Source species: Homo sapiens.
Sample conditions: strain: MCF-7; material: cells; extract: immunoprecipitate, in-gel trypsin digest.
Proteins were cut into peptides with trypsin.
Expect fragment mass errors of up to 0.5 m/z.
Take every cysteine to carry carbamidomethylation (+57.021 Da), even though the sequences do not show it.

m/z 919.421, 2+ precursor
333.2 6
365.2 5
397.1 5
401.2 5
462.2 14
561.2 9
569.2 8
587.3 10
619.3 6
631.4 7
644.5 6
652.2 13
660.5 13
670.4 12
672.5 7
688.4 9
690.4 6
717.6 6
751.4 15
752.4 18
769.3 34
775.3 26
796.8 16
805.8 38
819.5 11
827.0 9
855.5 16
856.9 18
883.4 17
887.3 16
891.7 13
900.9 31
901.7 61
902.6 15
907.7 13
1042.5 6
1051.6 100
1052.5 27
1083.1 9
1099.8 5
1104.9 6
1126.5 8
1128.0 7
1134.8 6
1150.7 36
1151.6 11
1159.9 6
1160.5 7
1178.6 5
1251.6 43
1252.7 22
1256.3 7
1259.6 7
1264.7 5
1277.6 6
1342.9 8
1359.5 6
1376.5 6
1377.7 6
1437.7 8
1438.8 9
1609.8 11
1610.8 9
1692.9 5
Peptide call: [Acetyl]-SVGDGETVEFDVVEGEK
Match confidence: moderate, 65%
Could also be: other - very weak, 35%
Ion assignments:
333.2	y3
462.2	y4
561.2	y5
660.5	y6
775.3	y7
1051.6	y9
1150.7	y10
1251.6	y11
1437.7	y13
1609.8	y15
805.8	y15++
401.2	b4
587.3	b6
688.4	b7
1178.6	b11
1277.6	b12
569.2	b6-H2O
670.4	b7-H2O
769.3	b8-H2O
1160.5	b11-H2O
1259.6	b12-H2O
1052.5	y9 isotope
1151.6	y10 isotope
1252.7	y11 isotope
1610.8	y15 isotope